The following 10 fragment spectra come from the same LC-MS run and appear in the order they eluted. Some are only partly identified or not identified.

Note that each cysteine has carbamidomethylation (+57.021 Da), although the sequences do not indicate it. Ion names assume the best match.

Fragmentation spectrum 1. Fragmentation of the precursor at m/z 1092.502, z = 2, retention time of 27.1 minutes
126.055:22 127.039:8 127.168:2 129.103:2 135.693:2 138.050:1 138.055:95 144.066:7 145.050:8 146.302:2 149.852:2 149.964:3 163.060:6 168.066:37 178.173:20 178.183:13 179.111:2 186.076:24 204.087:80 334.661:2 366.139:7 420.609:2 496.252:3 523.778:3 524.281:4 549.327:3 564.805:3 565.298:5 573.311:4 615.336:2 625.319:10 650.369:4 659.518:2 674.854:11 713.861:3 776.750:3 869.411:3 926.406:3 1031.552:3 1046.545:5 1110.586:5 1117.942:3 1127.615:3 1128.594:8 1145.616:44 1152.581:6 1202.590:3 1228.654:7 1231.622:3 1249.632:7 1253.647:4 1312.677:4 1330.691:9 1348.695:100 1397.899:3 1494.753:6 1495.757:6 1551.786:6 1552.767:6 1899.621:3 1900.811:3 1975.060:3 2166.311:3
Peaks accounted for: 129.103: y1-H2O+, 138.055: HexNAc fragment, 144.066: HexNAc fragment, 168.066: HexNAc-2H2O, 186.076: HexNAc-H2O, 204.087: HexNAc, 366.139: HexHexNAc, 496.252: b5+, 523.778: y10++, 549.327: y5+, 573.311: Y0++, 650.369: y6+, 674.854: Y1++, 869.411: b9-NH3+, 1046.545: y10+, 1145.616: Y0+, 1348.695: Y1+, 1494.753: Y1+Fuc+, 1495.757: Y1+Fuc+ isotope, 1551.786: Y2+
Matches: {"VPGN[+1038.3751]QTSTTLK": "probable, 90%"}
Cleavages seen: 3 of 10; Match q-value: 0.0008; Stretches of unproven order: P2-Q5, S7-K11

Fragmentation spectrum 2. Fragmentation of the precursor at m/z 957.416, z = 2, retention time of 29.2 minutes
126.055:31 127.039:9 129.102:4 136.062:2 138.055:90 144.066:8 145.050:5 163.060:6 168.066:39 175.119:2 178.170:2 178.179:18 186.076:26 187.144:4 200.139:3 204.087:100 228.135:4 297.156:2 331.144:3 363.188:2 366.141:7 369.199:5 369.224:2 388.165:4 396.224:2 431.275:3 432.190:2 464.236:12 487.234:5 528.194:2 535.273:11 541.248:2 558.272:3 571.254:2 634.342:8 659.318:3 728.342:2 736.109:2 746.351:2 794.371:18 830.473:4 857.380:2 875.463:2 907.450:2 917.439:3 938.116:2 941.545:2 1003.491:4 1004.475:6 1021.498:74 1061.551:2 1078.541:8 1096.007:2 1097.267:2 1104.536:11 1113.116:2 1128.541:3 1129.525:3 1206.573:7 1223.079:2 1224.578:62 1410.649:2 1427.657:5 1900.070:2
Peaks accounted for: 129.102: y1-H2O+, 138.055: HexNAc fragment, 144.066: HexNAc fragment, 168.066: HexNAc-2H2O, 186.076: HexNAc-H2O, 200.139: a2+, 204.087: HexNAc, 228.135: b2+, 331.144: internal-CVA, 363.188: y3+, 366.141: HexHexNAc, 388.165: b3+, 432.190: internal-CVAT, 464.236: y4+, 487.234: b4+, 528.194: Hex2HexNAc, 535.273: y5+, 541.248: b5-NH3+, 558.272: b5+, 634.342: y6+, 659.318: b6+, 728.342: b7-H2O+, 746.351: b7+, 794.371: y7+, 857.380: b8-H2O+, 907.450: y8+, 1021.498: Y0+, 1224.578: Y1+, 1427.657: Y2+
Matches: {"N[+892.3172]ICVATSEK": "probable, 90%"}
Cleavages seen: 7 of 8; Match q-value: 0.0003; Stretches of unproven order: E8-K9

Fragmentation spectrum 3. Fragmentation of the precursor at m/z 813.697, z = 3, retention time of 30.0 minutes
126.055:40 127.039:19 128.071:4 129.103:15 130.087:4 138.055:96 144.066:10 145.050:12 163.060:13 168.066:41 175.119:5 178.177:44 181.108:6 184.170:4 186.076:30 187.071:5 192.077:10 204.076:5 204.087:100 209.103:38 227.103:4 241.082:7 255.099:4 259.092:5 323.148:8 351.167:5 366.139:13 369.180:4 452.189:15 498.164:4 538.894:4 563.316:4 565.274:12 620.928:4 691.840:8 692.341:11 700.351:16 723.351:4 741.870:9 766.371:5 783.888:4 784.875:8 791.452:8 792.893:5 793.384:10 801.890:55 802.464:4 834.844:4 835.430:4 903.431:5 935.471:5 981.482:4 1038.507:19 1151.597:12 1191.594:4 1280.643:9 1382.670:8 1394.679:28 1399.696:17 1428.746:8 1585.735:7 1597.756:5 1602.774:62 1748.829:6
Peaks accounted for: 138.055: HexNAc fragment, 144.066: HexNAc fragment, 168.066: HexNAc-2H2O, 175.119: y1+, 181.108: a2+, 186.076: HexNAc-H2O, 204.087: HexNAc, 209.103: b2+, 323.148: b3+, 366.139: HexHexNAc, 452.189: b4+, 563.316: y5+, 565.274: b5+, 700.351: Y0++, 723.351: b7+, 801.890: Y1++, 835.430: y8+, 903.431: Y2++, 1191.594: y11+, 1399.696: Y0+, 1602.774: Y1+, 1748.829: Y1+Fuc+
Matches: {"AHNELGTN[+1038.3751]STSLR selected as M+1": "probable, 90%"}
Cleavages seen: 7 of 12; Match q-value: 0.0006; Stretches of unproven order: A1-H2, G6-T7, S9-L12

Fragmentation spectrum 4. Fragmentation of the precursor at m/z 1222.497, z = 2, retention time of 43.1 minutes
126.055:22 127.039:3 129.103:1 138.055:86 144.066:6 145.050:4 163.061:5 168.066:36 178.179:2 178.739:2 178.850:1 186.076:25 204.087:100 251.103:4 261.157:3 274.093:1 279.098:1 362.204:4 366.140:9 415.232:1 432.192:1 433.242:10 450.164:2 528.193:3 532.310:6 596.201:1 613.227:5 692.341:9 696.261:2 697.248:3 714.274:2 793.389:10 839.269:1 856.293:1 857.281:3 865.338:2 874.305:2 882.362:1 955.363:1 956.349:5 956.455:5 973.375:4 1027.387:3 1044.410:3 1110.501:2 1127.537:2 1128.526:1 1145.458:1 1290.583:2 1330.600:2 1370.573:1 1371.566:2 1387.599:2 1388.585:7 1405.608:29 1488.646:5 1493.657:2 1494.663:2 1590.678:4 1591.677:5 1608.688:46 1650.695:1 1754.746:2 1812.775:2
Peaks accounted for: 129.103: y1-H2O+, 138.055: HexNAc fragment, 144.066: HexNAc fragment, 168.066: HexNAc-2H2O, 186.076: HexNAc-H2O, 204.087: HexNAc, 251.103: a2+, 261.157: y2+, 279.098: b2+, 362.204: y3+, 366.140: HexHexNAc, 415.232: y4-H2O+, 432.192: internal-TCVA, 433.242: y4+, 450.164: b4+, 528.193: Hex2HexNAc, 532.310: y5+, 596.201: b5-NH3+, 613.227: b5+, 692.341: y6+, 696.261: b6-H2O+, 697.248: b6-NH3+, 714.274: b6+, 793.389: y7+, 856.293: b7-H2O+, 857.281: b7-NH3+, 874.305: b7+, 955.363: b8-H2O+, 956.349: b8-NH3+, 956.455: y8+, 973.375: b8+, 1027.387: b9-NH3+, 1044.410: b9+, 1110.501: y10-NH3+, 1145.458: b10+, 1290.583: y11+, 1405.608: Y0+, 1608.688: Y1+, 1754.746: Y1+Fuc+
Matches: {"DYGN[+1038.3751]YTCVATNK": "probable, 90%"}
Cleavages seen: 9 of 11; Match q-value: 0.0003; Stretches of unproven order: G3-N4, N11-K12

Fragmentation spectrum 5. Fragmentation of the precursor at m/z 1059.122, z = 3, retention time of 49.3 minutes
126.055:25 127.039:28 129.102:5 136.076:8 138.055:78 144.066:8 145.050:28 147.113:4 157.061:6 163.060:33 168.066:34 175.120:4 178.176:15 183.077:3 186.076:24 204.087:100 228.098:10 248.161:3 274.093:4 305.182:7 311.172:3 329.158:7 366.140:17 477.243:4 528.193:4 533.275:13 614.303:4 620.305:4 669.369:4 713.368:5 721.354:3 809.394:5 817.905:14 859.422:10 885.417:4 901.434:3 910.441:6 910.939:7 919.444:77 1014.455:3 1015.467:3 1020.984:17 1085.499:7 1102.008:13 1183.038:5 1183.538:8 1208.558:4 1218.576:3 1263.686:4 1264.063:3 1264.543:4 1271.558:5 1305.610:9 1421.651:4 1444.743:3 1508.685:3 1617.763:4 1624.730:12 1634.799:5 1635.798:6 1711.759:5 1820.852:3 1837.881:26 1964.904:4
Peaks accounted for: 129.102: y1-H2O+, 138.055: HexNAc fragment, 144.066: HexNAc fragment, 147.113: y1+, 168.066: HexNAc-2H2O, 186.076: HexNAc-H2O, 204.087: HexNAc, 248.161: y2+, 305.182: y3+, 329.158: b3+, 366.140: HexHexNAc, 528.193: Hex2HexNAc, 533.275: y5+, 620.305: y6+, 669.369: b6+, 721.354: y7+, 817.905: Y0++, 919.444: Y1++, 1020.984: Y2++, 1085.499: b10-NH3+, 1102.008: Y3++, 1183.038: Y4++, 1183.538: Y4++ isotope, 1264.063: Y5++, 1634.799: Y0+, 1635.798: Y0+ isotope, 1837.881: Y1+
Matches: {"RGDLNINMTSPMGTK with an N-glycan of about 1541 Da, composition not settled": "probable, 90%"}

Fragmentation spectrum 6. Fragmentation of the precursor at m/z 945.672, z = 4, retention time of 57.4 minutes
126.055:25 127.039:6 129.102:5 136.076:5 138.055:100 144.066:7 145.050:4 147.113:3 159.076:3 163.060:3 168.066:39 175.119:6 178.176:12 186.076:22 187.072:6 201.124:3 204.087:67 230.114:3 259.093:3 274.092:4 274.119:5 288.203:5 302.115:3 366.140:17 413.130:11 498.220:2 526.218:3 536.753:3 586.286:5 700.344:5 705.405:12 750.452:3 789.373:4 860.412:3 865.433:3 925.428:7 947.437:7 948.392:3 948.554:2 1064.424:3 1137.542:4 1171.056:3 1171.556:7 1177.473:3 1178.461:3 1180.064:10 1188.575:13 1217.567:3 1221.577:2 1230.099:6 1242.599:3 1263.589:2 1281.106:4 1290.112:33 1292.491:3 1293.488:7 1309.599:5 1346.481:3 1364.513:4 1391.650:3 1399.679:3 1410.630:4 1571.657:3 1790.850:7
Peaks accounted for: 129.102: y1-H2O+, 136.076: immonium Y, 138.055: HexNAc fragment, 144.066: HexNAc fragment, 147.113: y1+, 159.076: internal-GT, 168.066: HexNAc-2H2O, 186.076: HexNAc-H2O, 204.087: HexNAc, 366.140: HexHexNAc, 536.753: b9++, 586.286: y5+, 700.344: b12++, 860.412: Y1+++, 925.428: b8+, 1171.556: b10+, 1290.112: Y1++, 1391.650: Y2++, 1399.679: b12+, 1790.850: b15+
Matches: {"HNFRPGTDFVVEYIDSNHTK, glycosylated (about 1404 Da of glycan, composition uncertain)": "probable, 90%"}

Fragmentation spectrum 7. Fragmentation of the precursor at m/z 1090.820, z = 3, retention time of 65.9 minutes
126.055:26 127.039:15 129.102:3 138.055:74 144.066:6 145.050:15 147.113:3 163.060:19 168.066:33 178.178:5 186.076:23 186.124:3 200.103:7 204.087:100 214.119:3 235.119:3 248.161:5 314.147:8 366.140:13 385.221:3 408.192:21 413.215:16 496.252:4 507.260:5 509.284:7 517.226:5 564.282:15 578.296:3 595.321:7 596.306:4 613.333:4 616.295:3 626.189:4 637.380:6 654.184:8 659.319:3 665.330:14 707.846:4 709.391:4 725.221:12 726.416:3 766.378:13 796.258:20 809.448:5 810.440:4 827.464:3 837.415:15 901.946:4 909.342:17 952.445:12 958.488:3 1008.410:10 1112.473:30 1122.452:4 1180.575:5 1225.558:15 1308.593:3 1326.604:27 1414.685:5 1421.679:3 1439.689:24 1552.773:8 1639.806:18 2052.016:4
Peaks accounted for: none made
Matches: not identified

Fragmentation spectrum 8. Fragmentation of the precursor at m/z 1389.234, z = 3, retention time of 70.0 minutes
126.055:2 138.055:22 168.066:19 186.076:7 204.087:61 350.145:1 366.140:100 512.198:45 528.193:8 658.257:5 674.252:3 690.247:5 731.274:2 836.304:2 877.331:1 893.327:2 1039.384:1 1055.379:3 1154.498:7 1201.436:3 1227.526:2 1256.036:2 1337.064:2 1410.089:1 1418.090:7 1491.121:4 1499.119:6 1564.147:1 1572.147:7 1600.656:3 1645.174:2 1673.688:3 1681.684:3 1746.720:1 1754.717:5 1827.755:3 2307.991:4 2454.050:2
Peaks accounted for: none made
Matches: none found

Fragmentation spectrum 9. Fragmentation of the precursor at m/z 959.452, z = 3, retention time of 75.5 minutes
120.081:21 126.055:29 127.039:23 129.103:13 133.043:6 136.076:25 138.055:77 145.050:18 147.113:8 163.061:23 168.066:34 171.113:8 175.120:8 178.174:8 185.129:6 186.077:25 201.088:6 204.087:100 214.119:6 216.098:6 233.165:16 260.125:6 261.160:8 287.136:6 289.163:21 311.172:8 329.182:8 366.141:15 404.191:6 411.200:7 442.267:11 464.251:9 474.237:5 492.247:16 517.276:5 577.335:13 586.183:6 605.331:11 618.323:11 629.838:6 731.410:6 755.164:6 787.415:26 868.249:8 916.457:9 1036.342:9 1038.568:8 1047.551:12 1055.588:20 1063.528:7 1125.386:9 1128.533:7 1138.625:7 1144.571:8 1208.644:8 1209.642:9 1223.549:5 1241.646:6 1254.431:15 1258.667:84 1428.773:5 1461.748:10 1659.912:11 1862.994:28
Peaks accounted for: 136.076: immonium Y, 138.055: HexNAc fragment, 168.066: HexNAc-2H2O, 171.113: internal-GI, 175.120: y1+, 185.129: b2+, 186.077: HexNAc-H2O, 204.087: HexNAc, 289.163: y2+, 311.172: internal-NLT-H2O, 329.182: internal-NLT, 366.141: HexHexNAc, 404.191: y3+, 442.267: internal-LNLT, 464.251: a5+, 474.237: b5-H2O+, 492.247: b5+, 517.276: y4+, 577.335: a6+, 605.331: b6+, 618.323: y5+, 731.410: y6+, 1038.568: y9-NH3+, 1055.588: y9+, 1659.912: Y0+, 1862.994: Y1+
Matches: {"LAYSGIPLN[+1216.4229]LTLDNR": "probable, 90%"}
Cleavages seen: 9 of 14; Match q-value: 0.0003; Stretches of unproven order: L1-A2, Y3-G5, P7-N9

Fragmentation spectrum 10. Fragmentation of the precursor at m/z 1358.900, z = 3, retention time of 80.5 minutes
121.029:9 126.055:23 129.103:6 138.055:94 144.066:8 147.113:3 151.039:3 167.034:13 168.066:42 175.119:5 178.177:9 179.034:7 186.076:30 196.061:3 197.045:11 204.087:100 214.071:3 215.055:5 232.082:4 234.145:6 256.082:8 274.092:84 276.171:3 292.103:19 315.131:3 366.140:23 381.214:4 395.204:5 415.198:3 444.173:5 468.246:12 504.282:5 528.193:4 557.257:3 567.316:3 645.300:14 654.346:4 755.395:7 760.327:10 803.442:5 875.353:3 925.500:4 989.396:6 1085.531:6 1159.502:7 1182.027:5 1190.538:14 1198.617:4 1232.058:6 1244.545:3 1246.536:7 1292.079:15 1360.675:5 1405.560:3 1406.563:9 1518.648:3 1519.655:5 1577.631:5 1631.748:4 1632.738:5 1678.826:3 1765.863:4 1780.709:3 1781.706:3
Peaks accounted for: 138.055: HexNAc fragment, 144.066: HexNAc fragment, 168.066: HexNAc-2H2O, 175.119: y1+, 186.076: HexNAc-H2O, 204.087: HexNAc, 274.092: NeuAc-H2O, 276.171: b2+, 292.103: NeuAc, 366.140: HexHexNAc, 395.204: y3+, 415.198: internal-LDW, 504.282: b4+, 528.193: Hex2HexNAc, 645.300: y5+, 760.327: y6+, 803.442: b6+, 875.353: y7+, 989.396: y8+, 1159.502: y10+, 1190.538: Y0++, 1246.536: y11+, 1292.079: Y1++, 1406.563: y12+, 1577.631: y14+
Matches: {"FKLDWLGNCSGLNDDSYGYR, glycosylated (about 1695 Da of glycan, composition uncertain)": "probable, 90%"}

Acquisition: Sample conditions: organism: Mus musculus; material: brain; treatment: hexosaminidase. Digestion enzyme: trypsin. Fragment spectra were generated by HCD and measured on Orbitrap Fusion Lumos.